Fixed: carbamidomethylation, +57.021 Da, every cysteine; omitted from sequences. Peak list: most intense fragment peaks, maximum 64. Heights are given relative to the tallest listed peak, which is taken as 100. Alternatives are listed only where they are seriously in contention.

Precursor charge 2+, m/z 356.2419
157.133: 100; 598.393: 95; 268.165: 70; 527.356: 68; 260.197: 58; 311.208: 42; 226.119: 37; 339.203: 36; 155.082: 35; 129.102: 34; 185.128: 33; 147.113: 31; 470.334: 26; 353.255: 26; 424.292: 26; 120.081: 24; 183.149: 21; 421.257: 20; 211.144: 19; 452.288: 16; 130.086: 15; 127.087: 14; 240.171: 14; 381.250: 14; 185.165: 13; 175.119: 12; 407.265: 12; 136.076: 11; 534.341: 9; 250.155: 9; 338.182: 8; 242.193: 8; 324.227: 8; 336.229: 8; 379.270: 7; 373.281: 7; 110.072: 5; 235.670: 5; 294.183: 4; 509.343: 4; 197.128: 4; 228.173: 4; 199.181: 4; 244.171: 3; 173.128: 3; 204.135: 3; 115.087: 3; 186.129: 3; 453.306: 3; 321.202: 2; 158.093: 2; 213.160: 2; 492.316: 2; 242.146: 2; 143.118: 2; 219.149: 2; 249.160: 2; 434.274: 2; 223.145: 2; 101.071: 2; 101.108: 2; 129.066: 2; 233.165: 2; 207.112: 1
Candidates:
- LAGPLLK 0.99
Theoretical neutral mass: 710.4691 Da | Error: +0.3 ppm | Matched intensity: 77% | Bond coverage: 6 of 6 | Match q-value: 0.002 | Source protein: Delta-1-pyrroline-5-carboxylate synthase (Aldh18a1, A0A8I6AAN3) | Protein's organism: Rattus norvegicus | Residues the ladder does not order: none
Peaks accounted for:
internal AG-CO 101.07
imm. K 101.11
internal GP-CO 127.09
internal AG 129.07
y(1)-H2O 129.10
y(1)-NH3 130.09
y(1) 147.11
internal GP 155.08
a(2) 157.13
internal PL-CO 183.15
b(2) 185.13
b(2) iso1 186.13
internal PL 211.14
internal AGP 226.12
y(4)^2 235.67
y(2) 260.20
internal GPL 268.17
a(4) 311.21
internal PLL 324.23
b(4) 339.20
y(3) 373.28
internal GPLL 381.25
a(5) 424.29
b(5)-H2O 434.27
b(5) 452.29
y(4)-NH3 453.31
y(4) 470.33
y(5) 527.36
y(6) 598.39

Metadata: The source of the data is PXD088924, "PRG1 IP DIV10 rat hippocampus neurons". Source organism: Rattus norvegicus. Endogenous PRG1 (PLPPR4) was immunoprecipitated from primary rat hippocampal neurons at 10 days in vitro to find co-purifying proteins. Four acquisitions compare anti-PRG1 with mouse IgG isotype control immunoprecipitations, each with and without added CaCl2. Neurons lysed in NP-40 buffer; overnight immunoprecipitation with anti-PRG1 or IgG isotype control, protein A/G beads, Laemmli elution, SDS-PAGE; LC-MS/MS on Q Exactive HF-X. Experimental condition: material: primary hippocampal neurons, immunoprecipitate; time: 10 days in vitro. Peptides were produced with trypsin as the protease. Data acquired on Q Exactive HF-X. Processing: isotope clusters collapsed and converted to charge 1; other peaks left as measured.